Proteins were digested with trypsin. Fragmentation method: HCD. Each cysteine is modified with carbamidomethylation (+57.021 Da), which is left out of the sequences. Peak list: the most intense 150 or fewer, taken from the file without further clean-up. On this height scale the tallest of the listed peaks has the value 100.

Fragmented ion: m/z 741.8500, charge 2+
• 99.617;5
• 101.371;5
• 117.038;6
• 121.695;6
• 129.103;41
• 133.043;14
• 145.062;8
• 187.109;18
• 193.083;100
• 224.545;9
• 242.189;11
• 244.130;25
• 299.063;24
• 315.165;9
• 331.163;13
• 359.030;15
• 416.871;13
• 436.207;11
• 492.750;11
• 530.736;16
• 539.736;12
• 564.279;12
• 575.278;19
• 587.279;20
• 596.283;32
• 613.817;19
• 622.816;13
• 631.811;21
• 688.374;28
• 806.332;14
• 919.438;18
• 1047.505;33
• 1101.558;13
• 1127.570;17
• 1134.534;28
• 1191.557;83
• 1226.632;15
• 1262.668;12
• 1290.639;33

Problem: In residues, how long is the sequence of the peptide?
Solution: It contains 15 residues.

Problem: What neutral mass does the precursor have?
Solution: 1481.685 Da, found by subtracting 1.00728 from the m/z and multiplying the difference by 2.

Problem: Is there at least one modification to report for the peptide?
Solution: Yes. Reportable: oxidation on M5.

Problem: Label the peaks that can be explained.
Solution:
ion	m/z
y2 +SS	193.083
y5 +SGV	436.207
b2 +IK	242.189
b6	688.374
b8 +CA	919.438
b10 +GA	1047.505
b11 +S	1134.534
b12 +G	1191.557
b12++	596.283
b13 +V	1290.639
y4-H2O	331.163
b12-H2O++	587.279
b13-CH4SO	1226.632
int SG	145.062
int VS	187.109
int KD	244.130
immonium C(cam)	133.043

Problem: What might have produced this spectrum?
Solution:
* IKDAM[Oxidation]ICAGASGVSS: near certain

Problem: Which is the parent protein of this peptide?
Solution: Chymotrypsinogen A (P00766, Bos taurus), residues 176 to 190 (other genes whose proteins hold it: 1).

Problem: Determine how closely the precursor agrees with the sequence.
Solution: The expected m/z is 741.8500, making the error 0.0 ppm.

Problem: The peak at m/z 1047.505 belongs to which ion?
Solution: m/z 1047.505 = b10; the first 10 residues (IKDAMICAGA), charge 1+.

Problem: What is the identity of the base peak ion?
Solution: m/z 193.083 = y2; the last 2 residues (SS), charge 1+.